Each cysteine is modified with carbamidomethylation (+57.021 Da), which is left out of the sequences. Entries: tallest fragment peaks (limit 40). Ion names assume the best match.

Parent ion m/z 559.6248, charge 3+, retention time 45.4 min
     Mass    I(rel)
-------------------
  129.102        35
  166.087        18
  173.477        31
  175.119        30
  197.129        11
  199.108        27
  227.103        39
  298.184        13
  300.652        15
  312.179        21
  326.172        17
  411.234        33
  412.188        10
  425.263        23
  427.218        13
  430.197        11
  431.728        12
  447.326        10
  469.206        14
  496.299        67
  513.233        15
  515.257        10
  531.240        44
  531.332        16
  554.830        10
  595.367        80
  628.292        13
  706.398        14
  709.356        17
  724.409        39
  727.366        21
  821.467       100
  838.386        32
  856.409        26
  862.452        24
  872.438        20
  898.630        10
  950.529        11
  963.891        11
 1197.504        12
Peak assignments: 821.467: y7, 595.367: y5, 496.299: y4, 531.240: b5, 724.409: y6, 227.103: internal-EP, 411.234: y7 2+, 838.386: b8-H2O, 175.119: y1, 199.108: internal-TP, 856.409: b8, 425.263: y3, 727.366: b7, 312.179: y2, 326.172: internal-PVE, 709.356: b7-H2O, 513.233: b5-H2O, 706.398: y6-H2O, 298.184: y5 2+, 427.218: internal-TPVE, 628.292: b6, 430.197: b4, 197.129: internal-PV, 412.188: b4-H2O
Candidates, best first:
#1 (fo)-DTGKTPVEPEVAIHR [0.85]
Modified residues: formylation on the N-terminus
Precursor error: -0.2 ppm
Matched intensity: 73%
Protein: Small ribosomal subunit protein uS10 (Rps20, P60867)
Species: Mus musculus
Neutral mass: 1675.853 Da
Stretches of unproven order: D1-K4

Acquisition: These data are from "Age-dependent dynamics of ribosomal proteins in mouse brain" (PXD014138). Biological source: Mus musculus. Recorded for this sample: strain: CD-1 IGS. Digestion enzyme: trypsin. Acquired on Orbitrap Fusion.